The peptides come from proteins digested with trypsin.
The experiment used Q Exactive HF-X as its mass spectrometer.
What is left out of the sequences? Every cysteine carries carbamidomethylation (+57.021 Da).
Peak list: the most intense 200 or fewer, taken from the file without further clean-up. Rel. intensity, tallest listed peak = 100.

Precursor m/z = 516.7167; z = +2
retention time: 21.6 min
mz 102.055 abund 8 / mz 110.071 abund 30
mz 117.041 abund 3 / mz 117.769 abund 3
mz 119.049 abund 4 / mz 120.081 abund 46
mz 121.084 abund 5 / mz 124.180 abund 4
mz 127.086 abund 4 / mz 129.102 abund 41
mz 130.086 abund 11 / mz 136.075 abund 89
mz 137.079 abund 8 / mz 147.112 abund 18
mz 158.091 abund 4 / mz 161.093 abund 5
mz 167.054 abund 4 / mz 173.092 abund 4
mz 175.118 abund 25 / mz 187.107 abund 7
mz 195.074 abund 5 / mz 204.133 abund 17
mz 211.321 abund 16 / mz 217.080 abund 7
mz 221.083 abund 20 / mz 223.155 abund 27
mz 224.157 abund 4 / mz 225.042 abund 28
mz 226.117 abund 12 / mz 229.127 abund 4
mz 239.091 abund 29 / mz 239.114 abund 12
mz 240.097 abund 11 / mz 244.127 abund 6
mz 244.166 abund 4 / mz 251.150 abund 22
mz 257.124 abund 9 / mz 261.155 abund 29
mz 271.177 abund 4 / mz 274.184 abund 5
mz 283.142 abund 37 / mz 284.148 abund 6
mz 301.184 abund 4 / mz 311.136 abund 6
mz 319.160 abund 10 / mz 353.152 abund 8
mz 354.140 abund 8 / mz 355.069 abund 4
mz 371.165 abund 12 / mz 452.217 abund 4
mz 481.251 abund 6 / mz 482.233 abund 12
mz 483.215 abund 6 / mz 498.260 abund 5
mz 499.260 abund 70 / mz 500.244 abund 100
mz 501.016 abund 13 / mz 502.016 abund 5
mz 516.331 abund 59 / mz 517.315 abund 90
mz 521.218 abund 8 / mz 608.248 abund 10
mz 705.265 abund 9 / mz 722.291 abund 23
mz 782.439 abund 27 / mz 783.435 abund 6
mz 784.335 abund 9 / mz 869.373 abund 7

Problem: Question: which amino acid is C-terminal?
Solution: Lysine (K)

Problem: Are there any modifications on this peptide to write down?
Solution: No, none to report.

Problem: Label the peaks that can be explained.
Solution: 147.112 y1, 204.133 y2, 319.160 y3, 521.218 y5, 608.248 y6, 722.291 y7, 311.136 b2, 129.102 y1-18, 130.086 y1-17, 187.107 y2-17, 705.265 y7-17, 283.142 a2, 120.081 F immonium, 136.075 Y immonium, 121.084 F immonium iso1, 137.079 Y immonium iso1, 284.148 a2 iso1

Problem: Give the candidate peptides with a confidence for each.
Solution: YFNSSDDGK
Estimated confidence: 99%

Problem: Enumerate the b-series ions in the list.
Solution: b2.

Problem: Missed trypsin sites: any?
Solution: None present.